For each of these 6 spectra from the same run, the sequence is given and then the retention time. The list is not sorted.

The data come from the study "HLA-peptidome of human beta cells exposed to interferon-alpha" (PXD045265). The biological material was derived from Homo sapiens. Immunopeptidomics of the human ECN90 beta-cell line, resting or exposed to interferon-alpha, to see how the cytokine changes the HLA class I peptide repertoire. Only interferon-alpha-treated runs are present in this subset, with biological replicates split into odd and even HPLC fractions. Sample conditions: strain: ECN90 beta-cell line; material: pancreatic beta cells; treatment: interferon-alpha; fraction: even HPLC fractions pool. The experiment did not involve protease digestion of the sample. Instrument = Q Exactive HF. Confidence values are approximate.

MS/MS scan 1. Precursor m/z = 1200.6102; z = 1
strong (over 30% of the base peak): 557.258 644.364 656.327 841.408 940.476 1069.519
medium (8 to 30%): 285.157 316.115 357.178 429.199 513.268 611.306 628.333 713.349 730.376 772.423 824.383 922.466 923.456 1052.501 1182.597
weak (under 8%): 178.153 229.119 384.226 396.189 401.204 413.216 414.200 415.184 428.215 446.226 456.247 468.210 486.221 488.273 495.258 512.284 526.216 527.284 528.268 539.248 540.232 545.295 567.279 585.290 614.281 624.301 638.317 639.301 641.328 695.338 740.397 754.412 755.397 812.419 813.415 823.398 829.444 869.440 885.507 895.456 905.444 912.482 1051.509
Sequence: AEDLQVGQVEL
ID confidence: 99%
Assignments: 229.119 int. DL | 285.157 int. QVG | 316.115 b3 | 357.178 int. DLQ | 384.226 int. VGQV | 401.204 a4 | 413.216 int. QVGQ | 414.200 int. GQVE | 429.199 b4 | 456.247 int. DLQV | 486.221 int. EDLQ | 488.273 y4 | 527.284 y5-H2O | 528.268 y5-NH3 | 539.248 b5-H2O | 540.232 b5-NH3 | 545.295 y5 | 557.258 b5 | 628.333 a6 | 638.317 b6-H2O | 639.301 b6-NH3 | 644.364 y6 | 656.327 b6 | 695.338 b7-H2O | 713.349 b7 | 754.412 y7-H2O | 755.397 y7-NH3 | 772.423 y7 | 813.415 a8 | 823.398 b8-H2O | 824.383 b8-NH3 | 841.408 b8 | 885.507 y8 | 912.482 a9 | 922.466 b9-H2O | 923.456 b9-NH3 | 940.476 b9 | 1051.509 b10-H2O | 1052.501 b10-NH3 | 1069.519 b10 | 1182.597 precursor-H2O
Eluted at 76.3 min

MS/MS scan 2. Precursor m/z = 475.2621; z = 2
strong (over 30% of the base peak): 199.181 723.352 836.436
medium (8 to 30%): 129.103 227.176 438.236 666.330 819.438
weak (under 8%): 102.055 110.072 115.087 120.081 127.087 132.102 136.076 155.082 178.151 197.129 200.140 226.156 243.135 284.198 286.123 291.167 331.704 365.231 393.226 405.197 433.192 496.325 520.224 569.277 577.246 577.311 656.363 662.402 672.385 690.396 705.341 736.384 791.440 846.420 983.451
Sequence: ILGPMFSGK
ID confidence: 99%
Assignments: 120.081 imm(F) | 127.087 int. GP-CO | 129.103 y1-H2O | 155.082 int. GP | 199.181 a2 | 227.176 b2 | 284.198 b3 | 286.123 int. GPM | 291.167 y3 | 433.192 int. GPMF | 438.236 y4 | 520.224 int. PMFSG | 569.277 y5 | 666.330 y6 | 705.341 y7-H2O | 723.352 y7 | 836.436 y8
Eluted at 55.6 min

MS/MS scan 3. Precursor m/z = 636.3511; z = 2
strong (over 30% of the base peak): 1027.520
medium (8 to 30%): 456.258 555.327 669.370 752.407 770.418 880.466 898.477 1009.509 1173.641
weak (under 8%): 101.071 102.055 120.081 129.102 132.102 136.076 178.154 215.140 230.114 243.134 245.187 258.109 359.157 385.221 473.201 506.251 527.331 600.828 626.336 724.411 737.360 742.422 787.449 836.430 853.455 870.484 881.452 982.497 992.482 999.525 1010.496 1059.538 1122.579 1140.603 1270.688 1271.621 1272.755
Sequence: REAVVNTQELL
ID confidence: 99%
Assignments: 101.071 imm(Q) | 102.055 imm(E) | 132.102 y1 | 215.140 int. EL-CO | 230.114 int. TQ | 243.134 int. EL | 245.187 y2 | 258.109 int. QE | 359.157 int. TQE | 456.258 b4 | 473.201 int. NTQE | 527.331 a5 | 555.327 b5 | 669.370 b6 | 742.422 a7 | 752.407 b7-H2O | 770.418 b7 | 870.484 a8 | 880.466 b8-H2O | 881.452 b8-NH3 | 898.477 b8 | 999.525 a9 | 1009.509 b9-H2O | 1010.496 b9-NH3 | 1027.520 b9 | 1140.603 b10
Eluted at 56.2 min

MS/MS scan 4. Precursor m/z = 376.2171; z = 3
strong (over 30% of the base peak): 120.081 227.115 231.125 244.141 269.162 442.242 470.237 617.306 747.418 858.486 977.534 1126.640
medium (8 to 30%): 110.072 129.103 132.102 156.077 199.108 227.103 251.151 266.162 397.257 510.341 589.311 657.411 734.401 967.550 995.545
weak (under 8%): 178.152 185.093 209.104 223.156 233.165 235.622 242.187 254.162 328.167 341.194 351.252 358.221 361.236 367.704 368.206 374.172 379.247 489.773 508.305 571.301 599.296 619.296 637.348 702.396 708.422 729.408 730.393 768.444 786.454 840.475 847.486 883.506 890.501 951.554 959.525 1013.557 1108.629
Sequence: SRPEFIKHL
ID confidence: 99%
Assignments: 110.072 imm(H) | 120.081 imm(F) | 132.102 y1 | 199.108 int. PE-CO | 227.103 int. PE | 227.115 b2-NH3 | 235.622 b4^2+ | 242.187 int. IK | 244.141 b2 | 251.151 y2-H2O | 254.162 int. RP | 266.162 int. KH | 269.162 y2 | 341.194 b3 | 374.172 int. PEF | 379.247 y3-H2O | 397.257 y3 | 442.242 a4 | 470.237 b4 | 510.341 y4 | 589.311 a5 | 599.296 b5-H2O | 617.306 b5 | 657.411 y5 | 702.396 a6 | 730.393 b6 | 768.444 y6-H2O | 786.454 y6 | 840.475 b7-H2O | 858.486 b7 | 883.506 y7 | 967.550 a8 | 977.534 b8-H2O | 995.545 b8 | 1126.640 precursor
Eluted at 36.0 min

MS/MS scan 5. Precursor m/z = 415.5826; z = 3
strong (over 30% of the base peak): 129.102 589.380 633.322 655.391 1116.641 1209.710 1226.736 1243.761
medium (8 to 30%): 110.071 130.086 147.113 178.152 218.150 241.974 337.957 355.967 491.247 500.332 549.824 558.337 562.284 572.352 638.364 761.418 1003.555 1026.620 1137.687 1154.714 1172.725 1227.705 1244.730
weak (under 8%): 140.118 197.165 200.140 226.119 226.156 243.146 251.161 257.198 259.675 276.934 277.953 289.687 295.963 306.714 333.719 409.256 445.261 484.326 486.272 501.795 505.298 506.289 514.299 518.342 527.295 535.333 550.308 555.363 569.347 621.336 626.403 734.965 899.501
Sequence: KLNKKAASGEAK
ID confidence: 99%
Assignments: 129.102 y1-H2O | 130.086 y1-NH3 | 147.113 y1 | 200.140 y2-H2O | 218.150 y2 | 306.714 b5^2+ | 333.719 b6-NH3^2+ | 445.261 y9^2+ | 484.326 b4 | 491.247 y5 | 505.298 b10-H2O^2+ | 514.299 b10^2+ | 549.824 b11^2+ | 550.308 y11-NH3^2+ | 562.284 y6 | 633.322 y7 | 761.418 y8 | 1003.555 y10 | 1116.641 y11 | 1244.730 precursor
Eluted at 19.7 min

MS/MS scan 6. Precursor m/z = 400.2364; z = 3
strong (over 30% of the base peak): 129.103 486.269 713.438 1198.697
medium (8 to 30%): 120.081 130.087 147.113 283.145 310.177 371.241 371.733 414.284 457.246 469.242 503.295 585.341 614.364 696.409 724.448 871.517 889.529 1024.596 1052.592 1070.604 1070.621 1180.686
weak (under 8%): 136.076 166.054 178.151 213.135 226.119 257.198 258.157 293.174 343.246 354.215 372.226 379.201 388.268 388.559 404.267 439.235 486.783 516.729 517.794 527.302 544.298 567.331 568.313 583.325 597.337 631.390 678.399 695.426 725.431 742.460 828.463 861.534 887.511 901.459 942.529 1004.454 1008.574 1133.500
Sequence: RTIDKKFYK
ID confidence: 99%
Assignments: 120.081 imm(F) | 129.103 y1-H2O | 130.087 y1-NH3 | 136.076 imm(Y) | 147.113 y1 | 257.198 int. KK | 258.157 b2 | 293.174 y4^2+ | 310.177 y2 | 343.246 a3 | 354.215 b3-NH3 | 371.241 b3 | 371.733 b6^2+ | 372.226 int. DKK | 404.267 int. KKF | 439.235 y3-H2O | 457.246 y3 | 469.242 b4-NH3 | 486.269 b4 | 517.794 b8-H2O^2+ | 567.331 y4-H2O | 568.313 y4-NH3 | 585.341 y4 | 597.337 b5-NH3 | 614.364 b5 | 696.409 y5-NH3 | 713.438 y5 | 724.448 b6-H2O | 725.431 b6-NH3 | 742.460 b6 | 828.463 y6 | 861.534 a7 | 871.517 b7-H2O | 889.529 b7 | 1024.596 a8 | 1052.592 b8 | 1198.697 precursor
Eluted at 25.7 min